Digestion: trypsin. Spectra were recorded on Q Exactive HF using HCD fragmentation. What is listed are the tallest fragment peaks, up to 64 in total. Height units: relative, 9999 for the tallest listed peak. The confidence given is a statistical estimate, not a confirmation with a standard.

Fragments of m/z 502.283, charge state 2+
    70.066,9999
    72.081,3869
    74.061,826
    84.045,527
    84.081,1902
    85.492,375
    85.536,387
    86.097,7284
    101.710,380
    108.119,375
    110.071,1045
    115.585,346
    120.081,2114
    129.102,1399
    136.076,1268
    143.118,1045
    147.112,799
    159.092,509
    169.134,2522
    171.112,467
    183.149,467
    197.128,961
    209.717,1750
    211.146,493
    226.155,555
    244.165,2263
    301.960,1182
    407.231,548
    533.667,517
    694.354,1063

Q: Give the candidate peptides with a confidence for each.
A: LPVTWYPK, near certain, 98%

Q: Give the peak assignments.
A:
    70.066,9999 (imm P)
    72.081,3869 (imm V)
    74.061,826 (imm T)
    84.045,527 (unassigned)
    84.081,1902 (imm K-NH3)
    85.492,375 (unassigned)
    85.536,387 (unassigned)
    86.097,7284 (imm L/I)
    101.710,380 (unassigned)
    108.119,375 (unassigned)
    110.071,1045 (unassigned)
    115.585,346 (unassigned)
    120.081,2114 (unassigned)
    129.102,1399 (y1-H2O+)
    136.076,1268 (imm Y)
    143.118,1045 (unassigned)
    147.112,799 (y1+)
    159.092,509 (imm W)
    169.134,2522 (PV-CO internal)
    171.112,467 (unassigned)
    183.149,467 (a2+)
    197.128,961 (PV internal)
    209.717,1750 (unassigned)
    211.146,493 (b2+)
    226.155,555 (y2-H2O+)
    244.165,2263 (y2+)
    301.960,1182 (unassigned)
    407.231,548 (y3+)
    533.667,517 (unassigned)
    694.354,1063 (y5+)

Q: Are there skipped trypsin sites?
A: Count: 0.

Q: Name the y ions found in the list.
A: y1, y2, y3 and y5.

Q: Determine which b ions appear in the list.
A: b2.

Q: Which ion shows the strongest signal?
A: Identity of m/z 70.066: imm P - the immonium ion of proline.